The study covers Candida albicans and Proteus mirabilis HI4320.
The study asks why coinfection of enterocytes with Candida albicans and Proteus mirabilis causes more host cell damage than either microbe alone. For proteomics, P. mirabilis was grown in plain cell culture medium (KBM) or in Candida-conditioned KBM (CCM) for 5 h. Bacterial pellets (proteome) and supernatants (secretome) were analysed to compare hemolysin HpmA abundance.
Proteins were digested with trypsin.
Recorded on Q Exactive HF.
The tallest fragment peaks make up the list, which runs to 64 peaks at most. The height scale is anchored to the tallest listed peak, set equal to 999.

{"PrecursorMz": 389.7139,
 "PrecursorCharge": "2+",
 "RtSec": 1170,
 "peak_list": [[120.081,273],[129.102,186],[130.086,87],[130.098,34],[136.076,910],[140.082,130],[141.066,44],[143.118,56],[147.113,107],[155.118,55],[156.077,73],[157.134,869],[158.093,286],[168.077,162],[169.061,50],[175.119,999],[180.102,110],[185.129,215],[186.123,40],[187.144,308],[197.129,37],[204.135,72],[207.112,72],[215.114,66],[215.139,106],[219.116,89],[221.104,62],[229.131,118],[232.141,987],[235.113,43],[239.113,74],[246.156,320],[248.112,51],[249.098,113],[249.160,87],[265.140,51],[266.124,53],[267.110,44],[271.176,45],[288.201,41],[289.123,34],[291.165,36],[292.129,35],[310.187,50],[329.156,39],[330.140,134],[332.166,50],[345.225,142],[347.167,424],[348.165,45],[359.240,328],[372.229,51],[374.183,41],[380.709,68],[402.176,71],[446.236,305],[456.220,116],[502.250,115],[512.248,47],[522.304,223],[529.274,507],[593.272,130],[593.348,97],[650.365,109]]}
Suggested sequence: QGAYIAR
Estimated confidence: 0.99
Other candidates: -
Calculated monoisotopic mass: 777.4133 Da
Cleavages seen: 5 of 6
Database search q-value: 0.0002
Protein: 2,3,4,5-tetrahydropyridine-2,6-dicarboxylate N-succinyltransferase (dapD, B4F2D6)
Protein positions: 113-119
Species: Proteus mirabilis
Precursor neutral mass: 777.413 Da
Residues whose order the peaks leave open: G2-A3
Explained peaks:
* 175.119 = y1
* 246.156 = y2
* 359.240 = y3
* 522.304 = y4
* 650.365 = y6
* 168.077 = b2-H2O
* 169.061 = b2-NH3
* 239.113 = b3-H2O
* 402.176 = b4-H2O
* 158.093 = a2
* 229.131 = a3
* 380.709 = p-H2O²⁺
* 292.129 = internal-GAY
* 136.076 = imm(Y)